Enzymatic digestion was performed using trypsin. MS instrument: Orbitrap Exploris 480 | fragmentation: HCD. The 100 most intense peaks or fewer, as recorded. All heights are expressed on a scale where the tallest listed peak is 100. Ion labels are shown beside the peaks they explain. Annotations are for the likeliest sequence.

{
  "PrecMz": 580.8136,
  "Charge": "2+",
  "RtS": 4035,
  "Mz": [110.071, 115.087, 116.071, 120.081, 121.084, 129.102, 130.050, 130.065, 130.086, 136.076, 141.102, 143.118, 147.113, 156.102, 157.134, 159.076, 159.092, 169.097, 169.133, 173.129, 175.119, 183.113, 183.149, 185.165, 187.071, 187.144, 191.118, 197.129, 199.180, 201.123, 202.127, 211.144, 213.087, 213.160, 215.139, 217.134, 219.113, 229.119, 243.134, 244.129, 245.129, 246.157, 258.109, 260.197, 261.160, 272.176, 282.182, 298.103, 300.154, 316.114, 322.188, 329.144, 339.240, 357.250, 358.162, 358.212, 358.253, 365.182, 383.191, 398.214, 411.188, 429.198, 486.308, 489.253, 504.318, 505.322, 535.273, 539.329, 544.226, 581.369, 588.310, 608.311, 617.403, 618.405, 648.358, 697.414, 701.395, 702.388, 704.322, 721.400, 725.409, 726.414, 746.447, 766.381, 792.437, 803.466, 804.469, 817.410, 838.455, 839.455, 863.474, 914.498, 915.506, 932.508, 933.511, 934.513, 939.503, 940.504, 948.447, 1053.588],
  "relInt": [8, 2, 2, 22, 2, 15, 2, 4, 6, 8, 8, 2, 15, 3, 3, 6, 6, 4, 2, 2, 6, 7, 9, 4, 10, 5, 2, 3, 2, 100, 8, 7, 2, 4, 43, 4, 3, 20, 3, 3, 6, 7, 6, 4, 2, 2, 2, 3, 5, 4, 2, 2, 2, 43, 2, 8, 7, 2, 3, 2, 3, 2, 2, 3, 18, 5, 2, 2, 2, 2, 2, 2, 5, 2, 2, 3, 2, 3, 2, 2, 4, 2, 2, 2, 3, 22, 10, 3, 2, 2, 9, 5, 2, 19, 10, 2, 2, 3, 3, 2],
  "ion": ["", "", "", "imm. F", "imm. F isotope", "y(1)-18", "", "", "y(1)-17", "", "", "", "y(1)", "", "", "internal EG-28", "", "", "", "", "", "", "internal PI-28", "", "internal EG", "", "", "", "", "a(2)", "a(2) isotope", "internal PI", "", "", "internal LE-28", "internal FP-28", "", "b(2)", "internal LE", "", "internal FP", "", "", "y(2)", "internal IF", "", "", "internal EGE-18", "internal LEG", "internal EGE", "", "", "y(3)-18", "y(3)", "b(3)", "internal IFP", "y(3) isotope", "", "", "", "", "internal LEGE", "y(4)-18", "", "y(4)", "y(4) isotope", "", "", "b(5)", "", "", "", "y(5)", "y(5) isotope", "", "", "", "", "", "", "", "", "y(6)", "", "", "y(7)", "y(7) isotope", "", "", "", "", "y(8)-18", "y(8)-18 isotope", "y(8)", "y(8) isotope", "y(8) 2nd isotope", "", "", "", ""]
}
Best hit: DLEGEIFPIK [confident]
Formula: C54H85N11O17; Monoisotopic mass: 1159.6125 Da; Matched intensity: 71%; Cleavages seen: 8 of 9; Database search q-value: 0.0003; Measured neutral mass: 1159.613 Da; Order not fixed by the main ion series: D1-L2